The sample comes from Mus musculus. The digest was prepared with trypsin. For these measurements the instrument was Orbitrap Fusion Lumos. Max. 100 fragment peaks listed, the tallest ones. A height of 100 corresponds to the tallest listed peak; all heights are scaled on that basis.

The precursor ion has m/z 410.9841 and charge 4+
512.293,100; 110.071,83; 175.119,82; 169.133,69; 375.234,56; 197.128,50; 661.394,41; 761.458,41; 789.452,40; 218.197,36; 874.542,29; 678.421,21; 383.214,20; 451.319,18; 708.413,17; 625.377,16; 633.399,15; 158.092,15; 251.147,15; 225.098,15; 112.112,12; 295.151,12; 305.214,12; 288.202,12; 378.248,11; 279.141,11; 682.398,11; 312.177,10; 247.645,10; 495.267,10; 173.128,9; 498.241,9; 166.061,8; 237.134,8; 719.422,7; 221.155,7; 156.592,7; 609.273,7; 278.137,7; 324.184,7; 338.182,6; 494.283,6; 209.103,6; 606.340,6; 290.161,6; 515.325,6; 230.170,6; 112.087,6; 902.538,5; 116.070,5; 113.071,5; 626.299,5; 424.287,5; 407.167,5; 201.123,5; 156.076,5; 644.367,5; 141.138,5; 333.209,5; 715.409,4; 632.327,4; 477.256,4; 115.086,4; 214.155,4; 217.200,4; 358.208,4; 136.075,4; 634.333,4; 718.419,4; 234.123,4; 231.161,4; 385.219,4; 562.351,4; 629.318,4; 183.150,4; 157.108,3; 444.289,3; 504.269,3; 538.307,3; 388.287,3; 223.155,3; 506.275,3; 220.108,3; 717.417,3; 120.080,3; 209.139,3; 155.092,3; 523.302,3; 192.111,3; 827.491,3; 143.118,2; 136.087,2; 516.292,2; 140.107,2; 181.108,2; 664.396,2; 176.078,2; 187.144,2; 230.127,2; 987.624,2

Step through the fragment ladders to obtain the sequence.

The precursor at m/z 410.9841, charge 4+, has a neutral mass of 1639.907 Da.

y ladder, starting at 19.018 for water plus a proton, read from the C-terminus:
y1 175.119: +156.101 = R
y2 312.177: +137.058 = H
y3 383.214: +71.037 = A
y4 498.241: +115.027 = D
y5 626.299: +128.058 = Q
From: last y ion; to: whole peptide (MH+); difference: 1014.62 = a stretch of undetermined residues

b-ion ladder, read starting at the N-terminus, from a single proton (1.007):
b 661.394: +660.387 = a stretch of undetermined residues
b 789.452: +128.058 = Q
b 902.538: +113.086 = L/I

Given the precursor mass, the b ion at 902.538 and the y ion at 626.299 break bonds that are 113.08 apart: L/I

Result: <660.387>QLLQDAHR, incomplete where a mass is shown. Mass does not tell L from I, so L stands for either.

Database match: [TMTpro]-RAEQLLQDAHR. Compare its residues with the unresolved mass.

- [TMTpro]-RAE: calculated 660.388, observed 660.387
Whole peptide: calculated 1639.908 Da, measured 1639.907.

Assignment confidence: 99%
Peak identities: 110.071 = imm H, 112.087 = imm R-NH3, 156.592 = y2^2, 157.108 = y1-H2O, 158.092 = y1-NH3, 175.119 = y1, 192.111 = y3^2, 231.161 = b1^2, 295.151 = y2-NH3, 305.214 = whole tag, 312.177 = y2, 383.214 = y3, 498.241 = y4, 515.325 = b2-NH3, 609.273 = y5-NH3, 626.299 = y5, 633.399 = a3, 644.367 = b3-NH3, 661.394 = b3, 761.458 = a4, 789.452 = b4, 874.542 = a5, 902.538 = b5